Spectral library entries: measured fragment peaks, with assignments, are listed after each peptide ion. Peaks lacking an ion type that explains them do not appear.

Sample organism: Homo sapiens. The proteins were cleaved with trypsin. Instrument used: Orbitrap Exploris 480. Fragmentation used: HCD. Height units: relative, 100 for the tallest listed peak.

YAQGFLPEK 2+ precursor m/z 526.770
120.080 27 imm(F)
129.101 51 y1-H2O+
130.086 16 y1-NH3+
136.075 100 imm(Y)
147.112 27 y1+
199.106 5 int(PE-CO)
207.111 35 a2+
209.090 5 int(PE-H2O)
227.100 14 int(PE)
235.106 11 b2+
258.143 4 y2-H2O+
276.155 5 y2+
333.152 6 int(QGF)
355.196 5 y3-H2O+
373.206 65 y3+
400.715 7 y7-H2O++
486.289 8 y4+
690.378 16 y6+
801.409 11 y7-NH3+
818.432 7 y7+
889.473 8 y8+
Match confidence: 99%

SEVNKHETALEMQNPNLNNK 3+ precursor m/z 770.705
110.071 18 imm(H)
129.102 48 y1-H2O+
130.085 30 y1-NH3+
147.112 25 y1+
189.086 29 a2+
212.102 17 int(NP)
217.081 65 b2+
260.104 13 int(MQ)
261.154 11 y2+
350.195 11 y6++
375.197 25 y3+
439.228 11 int(NPNL)
488.281 15 y4+
498.739 24 b9++
555.282 15 b10++
602.321 10 y5+
619.800 38 b11++
682.348 18 y6-NH3+
699.375 100 y6+
749.353 11 b13++
796.394 13 y7-NH3+
813.420 31 y7+
824.384 14 b7+
925.432 15 b8+
941.469 11 y8+
996.469 21 b9+
1055.479 11 y9-NH3+
1072.504 17 y9+
1201.557 11 y10+
1238.583 11 b11+
Match confidence: 99%

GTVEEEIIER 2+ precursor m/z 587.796
131.081 15 a2+
141.065 9 b2-H2O+
158.091 3 y1-NH3+
159.076 18 b2+
173.127 10 int(TV-CO)
175.118 34 y1+
183.112 2 int(TV-H2O)
201.122 19 int(TV)
229.117 19 int(VE)
240.133 41 b3-H2O+
241.081 5 int(EE-H2O)
243.133 3 int(EI)
258.142 4 b3+
259.091 8 int(EE)
287.133 4 y2-NH3+
304.160 18 y2+
358.160 3 int(VEE)
359.193 2 a4+
369.175 5 b4-H2O+
370.123 3 int(EEE-H2O)
372.174 2 int(EEI)
387.185 3 b4+
388.133 5 int(EEE)
400.217 4 y3-NH3+
417.243 25 y3+
501.217 3 int(EEEI)
530.327 29 y4+
641.359 4 y5-H2O+
659.368 43 y5+
770.401 8 y6-H2O+
771.389 3 y6-NH3+
788.410 80 y6+
899.442 22 y7-H2O+
917.451 100 y7+
1016.520 26 y8+
Match confidence: 99%

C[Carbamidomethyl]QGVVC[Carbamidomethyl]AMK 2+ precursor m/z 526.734
129.102 100 y1-H2O+
130.086 43 y1-NH3+
133.042 75 a1+
147.112 65 y1+
272.069 14 b2-NH3+
278.151 23 y2+
289.096 23 b2+
329.090 11 b3-NH3+
331.142 16 int(VC[Carbamidomethyl]A)
346.116 19 b3+
349.189 25 y3+
363.114 9 int(C[Carbamidomethyl]AM)
445.185 8 b4+
509.216 55 y4+
608.285 55 y5+
707.354 15 y6+
764.376 84 y7+
875.408 35 y8-NH3+
Match confidence: 99%